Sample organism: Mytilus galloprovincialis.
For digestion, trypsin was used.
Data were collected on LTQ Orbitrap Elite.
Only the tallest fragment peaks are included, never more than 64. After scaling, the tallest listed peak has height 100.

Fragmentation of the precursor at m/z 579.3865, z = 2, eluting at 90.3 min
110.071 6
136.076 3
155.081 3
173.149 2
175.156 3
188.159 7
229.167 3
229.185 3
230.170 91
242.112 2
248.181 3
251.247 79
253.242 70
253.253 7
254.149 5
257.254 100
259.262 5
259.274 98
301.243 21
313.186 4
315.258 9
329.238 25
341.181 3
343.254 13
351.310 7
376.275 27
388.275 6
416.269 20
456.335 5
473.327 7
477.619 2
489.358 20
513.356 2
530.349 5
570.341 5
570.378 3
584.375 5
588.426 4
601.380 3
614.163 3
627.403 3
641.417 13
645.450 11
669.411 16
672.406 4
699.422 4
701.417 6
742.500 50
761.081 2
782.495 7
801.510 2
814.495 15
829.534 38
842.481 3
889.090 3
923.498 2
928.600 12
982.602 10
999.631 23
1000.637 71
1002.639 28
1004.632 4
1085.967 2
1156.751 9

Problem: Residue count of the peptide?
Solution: Residues: 7.

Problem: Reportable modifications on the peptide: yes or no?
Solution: Yes, it has a TMT 6/10/11-plex tag on the N-terminus and a TMT 6/10/11-plex tag on K7.

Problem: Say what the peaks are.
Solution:
376.28 y1 +K(tmt)
489.36 y2 +I
588.43 y3 +V
645.45 y4 +G
742.50 y5 +P
829.53 y6 +S
329.24 b1 +(tmt)-V
416.27 b2 +S
570.34 b4 +PG
669.41 b5 +V
782.50 b6 +I
301.24 a1
388.28 a2
641.42 a5
570.38 p-H2O++
242.11 int. SPG
254.15 int. PGV
341.18 int. SPGV
230.17 cleaved tag

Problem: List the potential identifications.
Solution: (tmt)-VSPGVIK(tmt) - high

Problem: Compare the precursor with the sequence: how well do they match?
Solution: Error -0.1 ppm vs. calculated m/z 579.3865.

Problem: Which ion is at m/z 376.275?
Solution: The peak at m/z 376.275 is y1: the last residue (K), charge 1+.

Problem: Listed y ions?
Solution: y1, y2, y3, y4, y5 and y6.